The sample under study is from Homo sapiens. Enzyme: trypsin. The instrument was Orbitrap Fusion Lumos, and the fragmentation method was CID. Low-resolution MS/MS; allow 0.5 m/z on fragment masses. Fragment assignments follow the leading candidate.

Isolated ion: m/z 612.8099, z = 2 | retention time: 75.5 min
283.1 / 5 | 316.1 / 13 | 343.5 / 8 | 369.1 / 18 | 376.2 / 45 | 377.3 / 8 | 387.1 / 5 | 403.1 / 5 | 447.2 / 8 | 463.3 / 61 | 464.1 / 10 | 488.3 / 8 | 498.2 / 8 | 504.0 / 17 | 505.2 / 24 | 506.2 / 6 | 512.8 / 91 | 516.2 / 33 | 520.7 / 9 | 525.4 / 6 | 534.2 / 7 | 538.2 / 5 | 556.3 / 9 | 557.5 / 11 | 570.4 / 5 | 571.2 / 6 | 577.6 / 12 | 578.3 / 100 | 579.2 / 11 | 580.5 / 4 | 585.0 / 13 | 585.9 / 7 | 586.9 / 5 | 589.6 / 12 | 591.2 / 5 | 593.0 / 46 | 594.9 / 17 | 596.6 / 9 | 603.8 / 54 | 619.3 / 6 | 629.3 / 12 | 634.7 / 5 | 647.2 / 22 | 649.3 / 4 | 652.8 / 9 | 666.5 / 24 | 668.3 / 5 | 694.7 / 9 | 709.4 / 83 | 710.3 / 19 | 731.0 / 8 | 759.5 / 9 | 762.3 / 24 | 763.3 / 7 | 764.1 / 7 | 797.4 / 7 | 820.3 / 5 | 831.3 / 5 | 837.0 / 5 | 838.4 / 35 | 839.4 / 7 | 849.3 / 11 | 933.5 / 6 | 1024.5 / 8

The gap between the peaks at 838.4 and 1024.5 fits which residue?
Spacing 186.1 -> tryptophan (W), residue mass 186.1.

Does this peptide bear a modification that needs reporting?
Yes, it is modified: a TMT 6/10/11-plex tag on K8.

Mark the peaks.
y1 +K(tmt) = 376.2, y2 +S = 463.3, y3 +D = 578.3, y4 +M = 709.4, y5 +E = 838.4, y6 +W = 1024.5, y6²⁺ = 512.8, y7²⁺ +S = 556.3, b3 +ISW = 387.1, b4 +E = 516.2, b5 +M = 647.2, b6 +D = 762.3, b7 +S = 849.3, y5-H2O = 820.3, b3-H2O = 369.1, b4-H2O = 498.2, b7-H2O = 831.3, a5 = 619.3, precursor-H2O²⁺ = 603.8, y1 isotope = 377.3, y2 isotope = 464.1, y3 isotope = 579.2, y4 isotope = 710.3, b6 isotope = 763.3, y5 isotope = 839.4

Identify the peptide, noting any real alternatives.
ISWEMDSK(tmt)
Reliability: secure